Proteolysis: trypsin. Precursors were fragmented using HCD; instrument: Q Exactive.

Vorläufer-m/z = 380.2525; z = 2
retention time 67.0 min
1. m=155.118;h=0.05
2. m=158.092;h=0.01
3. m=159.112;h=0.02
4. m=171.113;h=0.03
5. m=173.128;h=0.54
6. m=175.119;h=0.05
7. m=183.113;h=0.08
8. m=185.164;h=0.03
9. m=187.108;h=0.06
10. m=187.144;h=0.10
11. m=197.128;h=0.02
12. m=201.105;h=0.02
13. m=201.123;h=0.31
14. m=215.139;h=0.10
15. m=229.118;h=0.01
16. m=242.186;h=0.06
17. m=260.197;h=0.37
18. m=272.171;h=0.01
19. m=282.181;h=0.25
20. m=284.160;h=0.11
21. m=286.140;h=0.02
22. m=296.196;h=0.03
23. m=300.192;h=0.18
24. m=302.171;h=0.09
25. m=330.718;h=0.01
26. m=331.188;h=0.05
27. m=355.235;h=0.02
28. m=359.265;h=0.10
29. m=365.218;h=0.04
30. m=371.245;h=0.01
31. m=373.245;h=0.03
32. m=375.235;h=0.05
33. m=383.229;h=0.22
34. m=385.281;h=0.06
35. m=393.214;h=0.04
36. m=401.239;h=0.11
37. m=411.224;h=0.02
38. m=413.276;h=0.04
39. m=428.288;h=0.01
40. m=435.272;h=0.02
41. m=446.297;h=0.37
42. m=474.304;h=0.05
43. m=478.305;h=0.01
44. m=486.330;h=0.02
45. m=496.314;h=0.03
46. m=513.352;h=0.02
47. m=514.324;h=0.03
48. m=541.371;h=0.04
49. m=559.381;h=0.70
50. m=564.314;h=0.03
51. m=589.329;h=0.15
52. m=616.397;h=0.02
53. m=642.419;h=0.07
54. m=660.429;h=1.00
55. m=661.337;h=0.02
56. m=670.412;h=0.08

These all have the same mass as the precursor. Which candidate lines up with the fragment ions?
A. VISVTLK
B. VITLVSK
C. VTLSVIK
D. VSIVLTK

VTLSVIK, candidate C. Counting the matched b and y ions gives 4 for A, 3 for B, 8 for C and 4 for D.

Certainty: firm
Fragment ions: 159.112 internal SV-CO; 173.128 a2+; 183.113 b2-H2O+; 187.108 internal SV; 201.123 b2+; 215.139 y4-NH3++; 242.186 y2-H2O+; 260.197 y2+; 282.181 internal LSV-H2O; 284.160 internal TLS-H2O; 296.196 b3-H2O+; 300.192 internal LSV; 302.171 internal TLS; 330.718 y6++; 359.265 y3+; 371.245 p-H2O++; 373.245 a4+; 383.229 b4-H2O+; 401.239 b4+; 413.276 internal LSVI; 428.288 y4-H2O+; 446.297 y4+; 541.371 y5-H2O+; 559.381 y5+; 642.419 y6-H2O+; 660.429 y6+